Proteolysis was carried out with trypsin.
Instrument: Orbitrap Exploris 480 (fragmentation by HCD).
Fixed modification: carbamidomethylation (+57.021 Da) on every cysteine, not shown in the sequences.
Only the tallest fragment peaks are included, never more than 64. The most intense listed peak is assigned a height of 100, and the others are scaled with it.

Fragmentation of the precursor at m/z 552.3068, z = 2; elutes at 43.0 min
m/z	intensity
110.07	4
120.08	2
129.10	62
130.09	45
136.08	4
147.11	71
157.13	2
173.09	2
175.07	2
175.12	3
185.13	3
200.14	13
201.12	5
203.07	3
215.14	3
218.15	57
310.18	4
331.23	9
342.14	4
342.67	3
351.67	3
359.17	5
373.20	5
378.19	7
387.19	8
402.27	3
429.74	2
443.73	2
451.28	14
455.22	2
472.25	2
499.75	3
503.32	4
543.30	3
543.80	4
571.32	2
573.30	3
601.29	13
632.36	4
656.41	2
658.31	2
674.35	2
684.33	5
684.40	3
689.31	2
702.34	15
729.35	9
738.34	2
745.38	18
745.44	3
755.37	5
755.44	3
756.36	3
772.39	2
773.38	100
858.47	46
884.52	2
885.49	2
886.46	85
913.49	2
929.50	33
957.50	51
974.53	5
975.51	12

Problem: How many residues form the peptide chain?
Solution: Residue count: 10.

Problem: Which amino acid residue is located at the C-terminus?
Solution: Lysine, written K.

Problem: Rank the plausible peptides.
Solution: SDRLETALAK (0.99)

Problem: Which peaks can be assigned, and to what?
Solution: 773.38 b7 | 886.46 b8 | 147.11 y1 | 129.10 y1-H2O | 218.15 y2 | 957.50 b9 | 858.47 a8 | 130.09 y1-NH3 | 929.50 a9 | 745.38 a7 | 702.34 b6 | 451.28 y8^2 | 601.29 b5 | 200.14 y2-H2O | 331.23 y3 | 387.19 b7^2 | 378.19 b7-H2O^2 | 684.33 b6-H2O | 359.17 b3 | 201.12 y2-NH3 | 755.37 b7-H2O | 503.32 y5 | 342.14 b3-NH3 | 632.36 y6 | 543.80 p-NH3^2 | 543.30 p-H2O^2 | 203.07 b2 | 342.67 b6-H2O^2 | 351.67 b6^2 | 756.36 b7-NH3 | 402.27 y4 | 185.13 internal-AL | 573.30 a5 | 745.44 y7 | 157.13 internal-AL-CO | 674.35 a6 | 472.25 b4 | 884.52 y8-NH3 | 175.07 a2 | 455.22 b4-NH3 | 443.73 b8^2 | 173.09 internal-TA

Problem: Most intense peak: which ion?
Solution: That peak, m/z 773.38, is b7: the first 7 residues (SDRLETA), charge 1+.

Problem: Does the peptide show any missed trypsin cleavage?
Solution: Missed sites: 1, after R3.

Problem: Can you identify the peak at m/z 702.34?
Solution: mz=702.34; ion=b6; description=the first 6 residues (SDRLET), charge 1+

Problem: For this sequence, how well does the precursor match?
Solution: The calculated m/z is 552.3064, so the error is +0.7 ppm.